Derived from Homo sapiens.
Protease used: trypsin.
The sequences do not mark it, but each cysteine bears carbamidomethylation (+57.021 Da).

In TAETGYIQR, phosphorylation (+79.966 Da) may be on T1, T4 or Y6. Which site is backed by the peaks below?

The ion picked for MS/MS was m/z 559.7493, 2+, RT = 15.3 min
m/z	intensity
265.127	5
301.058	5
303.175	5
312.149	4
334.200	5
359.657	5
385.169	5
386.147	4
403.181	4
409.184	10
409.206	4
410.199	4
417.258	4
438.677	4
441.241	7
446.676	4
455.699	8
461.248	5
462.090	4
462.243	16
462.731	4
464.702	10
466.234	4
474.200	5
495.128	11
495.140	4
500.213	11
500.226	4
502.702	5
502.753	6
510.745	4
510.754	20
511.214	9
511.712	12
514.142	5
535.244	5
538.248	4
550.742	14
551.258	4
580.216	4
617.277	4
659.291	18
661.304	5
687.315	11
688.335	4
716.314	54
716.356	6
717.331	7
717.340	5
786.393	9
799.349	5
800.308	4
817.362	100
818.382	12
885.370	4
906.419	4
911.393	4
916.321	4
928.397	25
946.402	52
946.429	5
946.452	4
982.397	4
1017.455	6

The assignment to Y6 agrees with b4 at 403.181, y4 at 659.291 and y5 at 716.314, while the assignment to T4 does not. For y5 at 716.314, y6 at 817.362 and y7 at 946.402, Y6 gives a match and placement on T1 gives none. Localized to Y6: TAETGY[Phospho]IQR.

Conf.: 0.99
Assignments:
m/z 301.058: internal-GY[Phospho]
m/z 303.175: y2
m/z 385.169: b4-H2O
m/z 403.181: b4
m/z 409.184: y6^2
m/z 464.702: y7-H2O^2
m/z 500.213: y8-H2O^2
m/z 510.754: prec-H3PO4^2
m/z 550.742: prec-H2O^2
m/z 659.291: y4
m/z 716.314: y5
m/z 799.349: y6-H2O
m/z 817.362: y6
m/z 928.397: y7-H2O
m/z 946.402: y7